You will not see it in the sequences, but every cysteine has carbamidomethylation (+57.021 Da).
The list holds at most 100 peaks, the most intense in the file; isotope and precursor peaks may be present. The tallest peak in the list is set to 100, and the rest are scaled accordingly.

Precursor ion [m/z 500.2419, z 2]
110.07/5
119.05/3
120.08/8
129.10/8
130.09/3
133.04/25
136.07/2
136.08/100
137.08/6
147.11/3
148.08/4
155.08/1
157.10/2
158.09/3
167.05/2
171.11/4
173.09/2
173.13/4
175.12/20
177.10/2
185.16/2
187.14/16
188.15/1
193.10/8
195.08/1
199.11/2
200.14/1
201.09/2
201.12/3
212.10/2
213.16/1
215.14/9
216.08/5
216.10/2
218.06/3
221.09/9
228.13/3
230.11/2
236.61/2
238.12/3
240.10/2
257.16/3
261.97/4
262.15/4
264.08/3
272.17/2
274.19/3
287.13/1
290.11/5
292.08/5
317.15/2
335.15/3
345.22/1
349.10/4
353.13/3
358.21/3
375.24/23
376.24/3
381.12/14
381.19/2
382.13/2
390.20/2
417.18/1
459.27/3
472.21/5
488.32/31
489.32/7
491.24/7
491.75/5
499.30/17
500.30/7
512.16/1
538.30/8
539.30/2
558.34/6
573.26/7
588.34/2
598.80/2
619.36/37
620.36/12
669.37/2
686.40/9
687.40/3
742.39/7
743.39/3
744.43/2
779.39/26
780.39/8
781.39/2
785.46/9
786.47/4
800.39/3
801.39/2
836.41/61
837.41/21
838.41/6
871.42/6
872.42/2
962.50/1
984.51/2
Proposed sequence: YGCMITVR (99%)
Molecular formula: C42H70N12O12S2 | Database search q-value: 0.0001 | Source protein: Iron-only hydrogenase system regulator (GQ588_04800, A0A857DFF2) | Residues: 28-35 | Measured neutral mass: 998.469 Da | Residues the ladder does not order: none
Identified fragments:
Imm-C(cam) 133.04
Imm-Y 136.08
Imm-Y isotope 137.08
y1-NH3 158.09
int. TV-CO 173.13
y1 175.12
int. IT-CO 187.14
int. IT-CO isotope 188.15
a2 193.10
int. TV 201.12
int. IT 215.14
int. GC 218.06
b2 221.09
y2-NH3 257.16
int. CM-CO 264.08
y2 274.19
int. CM 292.08
int. GCM 349.10
a3 353.13
y3-NH3 358.21
y3 375.24
y3 isotope 376.24
b3 381.12
y6-H2O^2 381.19
b3 isotope 382.13
y6^2 390.20
y4 488.32
y4 isotope 489.32
b4 512.16
y5 619.36
y5 isotope 620.36
y6 779.39
y6 isotope 780.39
y6 2nd isotope 781.39
y7 836.41
y7 isotope 837.41
y7 2nd isotope 838.41
Looks chimeric with: TPSQTLANLTHCR (3+), giving b2 199.11, y2 335.15, y3 472.21, y4 573.26, y6 800.39, y7 871.42, y8 984.51

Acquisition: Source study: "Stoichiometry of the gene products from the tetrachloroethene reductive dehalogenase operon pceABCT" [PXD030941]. organism=Dehalobacter restrictus. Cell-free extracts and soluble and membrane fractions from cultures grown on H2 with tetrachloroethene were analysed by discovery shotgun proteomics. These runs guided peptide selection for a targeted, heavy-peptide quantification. The digesting enzyme was trypsin. Instrument: Orbitrap Exploris 480 (fragmentation by HCD).